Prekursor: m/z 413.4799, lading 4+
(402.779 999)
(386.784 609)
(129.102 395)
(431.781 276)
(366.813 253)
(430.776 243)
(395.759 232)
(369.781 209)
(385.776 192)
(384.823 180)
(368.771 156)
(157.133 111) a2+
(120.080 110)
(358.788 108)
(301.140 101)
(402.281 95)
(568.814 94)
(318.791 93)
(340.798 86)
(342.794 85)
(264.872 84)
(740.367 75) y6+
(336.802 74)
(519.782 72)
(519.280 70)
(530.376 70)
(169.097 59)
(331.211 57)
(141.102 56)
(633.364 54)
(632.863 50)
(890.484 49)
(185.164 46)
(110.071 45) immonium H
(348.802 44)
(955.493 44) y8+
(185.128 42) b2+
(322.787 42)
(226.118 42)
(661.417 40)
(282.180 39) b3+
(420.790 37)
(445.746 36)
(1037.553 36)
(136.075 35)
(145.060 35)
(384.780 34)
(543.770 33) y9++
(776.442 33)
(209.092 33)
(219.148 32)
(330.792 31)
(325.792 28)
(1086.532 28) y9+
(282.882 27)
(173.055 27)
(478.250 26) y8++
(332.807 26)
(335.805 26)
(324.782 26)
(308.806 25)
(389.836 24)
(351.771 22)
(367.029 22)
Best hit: ALPALVMSKGHRIEE - 90%
Monoisotopic mass: 1649.8923 Da
Mass error: -1.1 ppm
Intensity explained: 7%
Backbone bonds with an ion: 5 of 14
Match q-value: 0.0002
Protein match: Large ribosomal subunit protein uL4 (RPL4, P36578)
Position in protein: 132-146
Taxon: Homo sapiens
Measured neutral mass: 1649.890 Da
Order not fixed by the main ion series: A1-L2, A4-V6, S8-K9, G10-E15
Probable co-eluting peptide: DGVIKVFNDMKVRK (4+), giving b2+ 173.055, y3+ 402.281, y4+ 530.376, y5+ 661.417, y6+ 776.442, y7+ 890.484, y8+ 1037.553

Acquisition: In terms of species, the sample is from Homo sapiens. No protease was added before measurement. These are HCD spectra acquired on LTQ Orbitrap.